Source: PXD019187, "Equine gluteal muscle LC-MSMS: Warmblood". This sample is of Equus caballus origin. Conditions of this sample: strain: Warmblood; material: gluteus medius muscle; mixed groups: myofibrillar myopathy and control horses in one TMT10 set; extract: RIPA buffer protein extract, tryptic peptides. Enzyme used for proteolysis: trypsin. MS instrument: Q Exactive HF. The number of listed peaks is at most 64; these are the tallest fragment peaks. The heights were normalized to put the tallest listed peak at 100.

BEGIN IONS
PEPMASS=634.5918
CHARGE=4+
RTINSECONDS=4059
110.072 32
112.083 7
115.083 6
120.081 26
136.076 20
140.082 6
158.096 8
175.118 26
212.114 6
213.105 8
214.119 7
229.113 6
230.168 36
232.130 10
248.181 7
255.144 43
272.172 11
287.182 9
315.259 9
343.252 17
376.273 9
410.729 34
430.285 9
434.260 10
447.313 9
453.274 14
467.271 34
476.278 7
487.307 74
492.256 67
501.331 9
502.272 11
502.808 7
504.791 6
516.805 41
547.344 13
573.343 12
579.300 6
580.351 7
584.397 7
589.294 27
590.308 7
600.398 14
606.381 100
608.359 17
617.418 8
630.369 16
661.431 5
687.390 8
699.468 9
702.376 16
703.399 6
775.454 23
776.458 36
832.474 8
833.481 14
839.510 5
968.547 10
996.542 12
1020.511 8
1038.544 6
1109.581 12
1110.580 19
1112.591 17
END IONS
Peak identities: 516.81: b8^2+; 230.17: whole tag; 467.27: b7^2+; 410.73: b6^2+; 110.07: imm. H; 589.29: y5; 175.12: y1; 120.08: imm. F; 343.25: b1; 630.37: b10^2+; 702.38: y6; 573.34: b9^2+; 315.26: a1; 687.39: b11^2+; 1020.51: y9
Interpretation: [+229.1629]-IAGHPDIVINNAAGNFISPTER (secure, 99%)
Elemental formula: C109[13C]4H180N31[15N]O34
Calculated mass: 2534.3444 Da
Precursor error: -2.5 ppm
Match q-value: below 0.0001
Source protein: 2,4-dienoyl-CoA reductase [(3E)-enoyl-CoA-producing], mitochondrial (DECR1, F6YPT0)
Position in protein: 130-151
Probably mixed in: [+229.1629]-GFLIDGYPR, charge 2, m/z 633.85; its peaks: 272.17: y2; 434.26: b2; 492.26: y4; 547.34: b3; 775.45: b5; 832.47: b6